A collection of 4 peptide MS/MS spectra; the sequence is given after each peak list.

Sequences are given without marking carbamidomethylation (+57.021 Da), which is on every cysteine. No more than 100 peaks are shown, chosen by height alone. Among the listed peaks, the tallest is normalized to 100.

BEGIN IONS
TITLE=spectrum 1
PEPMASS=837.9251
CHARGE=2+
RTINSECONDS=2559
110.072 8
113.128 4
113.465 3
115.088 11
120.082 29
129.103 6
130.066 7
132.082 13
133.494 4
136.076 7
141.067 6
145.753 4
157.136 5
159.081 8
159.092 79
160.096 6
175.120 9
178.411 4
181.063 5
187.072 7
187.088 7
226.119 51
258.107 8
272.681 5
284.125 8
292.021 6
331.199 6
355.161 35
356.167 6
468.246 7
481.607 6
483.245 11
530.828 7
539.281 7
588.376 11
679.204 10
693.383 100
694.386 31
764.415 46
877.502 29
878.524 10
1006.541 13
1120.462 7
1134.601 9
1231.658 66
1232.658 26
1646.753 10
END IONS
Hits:
  ADAWPQELAPIGHNR (99%)
Peak labels: 110.072 -> imm H; 159.092 -> imm W; 160.096 -> imm W isotope; 175.120 -> y1; 187.072 -> b2; 226.119 -> int(PQ); 258.107 -> b3; 355.161 -> int(PQE); 356.167 -> int(PQE) isotope; 468.246 -> int(PQEL); 483.245 -> y4; 539.281 -> int(PQELA); 693.383 -> y6; 694.386 -> y6 isotope; 764.415 -> y7; 877.502 -> y8; 1006.541 -> y9; 1134.601 -> y10; 1231.658 -> y11; 1232.658 -> y11 isotope

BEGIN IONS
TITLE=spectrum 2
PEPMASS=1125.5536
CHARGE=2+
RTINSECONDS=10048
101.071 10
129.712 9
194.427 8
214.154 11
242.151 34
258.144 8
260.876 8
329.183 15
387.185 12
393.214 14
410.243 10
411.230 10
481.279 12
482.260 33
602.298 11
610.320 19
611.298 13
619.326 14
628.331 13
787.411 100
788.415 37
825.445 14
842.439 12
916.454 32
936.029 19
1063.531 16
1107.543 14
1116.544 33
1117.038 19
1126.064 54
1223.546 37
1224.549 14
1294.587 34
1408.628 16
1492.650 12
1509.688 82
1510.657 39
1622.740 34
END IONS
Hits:
  QLSVAEITNACFEPANQMVK (99%)
Peak labels: 101.071 -> a1; 214.154 -> a2; 242.151 -> b2; 258.144 -> int(SVA); 329.183 -> b3; 387.185 -> int(SVAE); 410.243 -> b4-18; 411.230 -> b4-17; 481.279 -> b5-18; 482.260 -> b5-17; 602.298 -> y5-17; 610.320 -> b6-18; 611.298 -> b6-17; 619.326 -> y5; 628.331 -> b6; 787.411 -> y7; 788.415 -> y7 isotope; 825.445 -> b8-17; 916.454 -> y8; 1063.531 -> y9; 1116.544 -> precursor-18(2+); 1117.038 -> precursor-18(2+) isotope; 1223.546 -> y10; 1224.549 -> y10 isotope; 1294.587 -> y11; 1408.628 -> y12; 1492.650 -> y13-17; 1509.688 -> y13; 1622.740 -> y14

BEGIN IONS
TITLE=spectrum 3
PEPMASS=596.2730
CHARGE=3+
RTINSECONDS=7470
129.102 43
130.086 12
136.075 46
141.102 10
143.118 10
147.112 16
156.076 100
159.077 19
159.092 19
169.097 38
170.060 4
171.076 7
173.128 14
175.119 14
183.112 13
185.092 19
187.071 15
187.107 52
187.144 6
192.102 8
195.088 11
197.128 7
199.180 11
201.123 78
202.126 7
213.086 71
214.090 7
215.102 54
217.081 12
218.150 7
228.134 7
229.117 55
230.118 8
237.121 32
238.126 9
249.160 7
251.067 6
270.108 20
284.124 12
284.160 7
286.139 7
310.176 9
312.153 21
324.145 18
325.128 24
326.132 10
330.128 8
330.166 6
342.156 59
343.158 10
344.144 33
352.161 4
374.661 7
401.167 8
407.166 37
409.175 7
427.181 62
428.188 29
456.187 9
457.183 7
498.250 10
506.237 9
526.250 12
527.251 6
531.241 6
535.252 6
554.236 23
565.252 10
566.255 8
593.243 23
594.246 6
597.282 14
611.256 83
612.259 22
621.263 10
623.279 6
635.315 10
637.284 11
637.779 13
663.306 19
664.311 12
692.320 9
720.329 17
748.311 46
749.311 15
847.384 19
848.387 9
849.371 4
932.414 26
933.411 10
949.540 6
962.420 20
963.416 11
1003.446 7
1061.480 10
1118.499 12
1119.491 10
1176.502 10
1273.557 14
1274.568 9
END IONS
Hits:
  VDIN[+0.9840]APDVDVHGPDWH (98%)
Peak labels: 156.076 -> y1; 159.092 -> imm W; 187.107 -> a2; 215.102 -> b2; 270.108 -> int(GPD); 284.124 -> int(N[+0.9840]AP); 310.176 -> b3-18; 312.153 -> int(PDV); 324.145 -> y2-18; 330.128 -> int(DVD); 342.156 -> y2; 343.158 -> y2 isotope; 344.144 -> int(DIN[+0.9840]); 352.161 -> int(DVH); 374.661 -> y6(2+); 407.166 -> int(HGPD); 427.181 -> int(PDVD); 428.188 -> int(PDVD) isotope; 456.187 -> int(GPDW); 457.183 -> y3; 526.250 -> int(PDVDV); 527.251 -> int(PDVDV) isotope; 531.241 -> y9(2+); 554.236 -> y4; 593.243 -> y5-18; 594.246 -> y5-18 isotope; 611.256 -> y5; 612.259 -> y5 isotope; 637.284 -> y11(2+); 663.306 -> int(PDVDVH); 664.311 -> int(PDVDVH) isotope; 748.311 -> y6; 749.311 -> y6 isotope; 847.384 -> y7; 848.387 -> y7 isotope; 962.420 -> y8; 963.416 -> y8 isotope; 1061.480 -> y9; 1176.502 -> y10; 1273.557 -> y11; 1274.568 -> y11 isotope

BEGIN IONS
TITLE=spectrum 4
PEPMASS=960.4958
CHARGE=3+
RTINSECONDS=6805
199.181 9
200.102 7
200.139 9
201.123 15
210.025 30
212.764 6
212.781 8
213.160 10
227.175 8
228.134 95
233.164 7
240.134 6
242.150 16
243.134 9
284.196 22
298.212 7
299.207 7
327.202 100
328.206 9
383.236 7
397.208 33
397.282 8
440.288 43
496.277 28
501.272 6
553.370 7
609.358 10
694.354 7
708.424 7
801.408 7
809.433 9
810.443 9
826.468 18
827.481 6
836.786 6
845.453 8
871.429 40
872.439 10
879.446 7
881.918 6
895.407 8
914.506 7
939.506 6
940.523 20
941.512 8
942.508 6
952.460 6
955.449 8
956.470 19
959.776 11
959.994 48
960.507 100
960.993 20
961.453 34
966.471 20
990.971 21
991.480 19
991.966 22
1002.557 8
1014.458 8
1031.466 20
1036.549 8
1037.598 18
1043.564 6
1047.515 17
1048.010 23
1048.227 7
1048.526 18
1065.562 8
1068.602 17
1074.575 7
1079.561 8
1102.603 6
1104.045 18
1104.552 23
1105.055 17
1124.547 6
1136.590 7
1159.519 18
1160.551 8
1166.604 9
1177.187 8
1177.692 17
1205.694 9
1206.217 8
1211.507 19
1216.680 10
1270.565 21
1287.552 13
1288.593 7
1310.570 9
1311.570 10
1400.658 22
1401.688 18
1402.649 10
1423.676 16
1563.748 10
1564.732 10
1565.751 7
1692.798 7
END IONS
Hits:
  NFKALVLIAFAQYLQQCPFEDHVK (90%)
Peak labels: 383.236 -> y3; 871.429 -> y7; 872.439 -> y7 isotope; 881.918 -> y14(2+); 955.449 -> y15(2+); 960.507 -> precursor(3+); 990.971 -> y16(2+); 991.480 -> y16(2+) isotope; 1031.466 -> y8; 1047.515 -> y17(2+); 1048.010 -> y17(2+) isotope; 1104.045 -> y18(2+); 1104.552 -> y18(2+) isotope; 1105.055 -> y18(2+) 2nd isotope; 1159.519 -> y9; 1270.565 -> y10-17; 1400.658 -> y11; 1563.748 -> y12

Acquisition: The sample is from Homo sapiens. How were the ions fragmented? By HCD.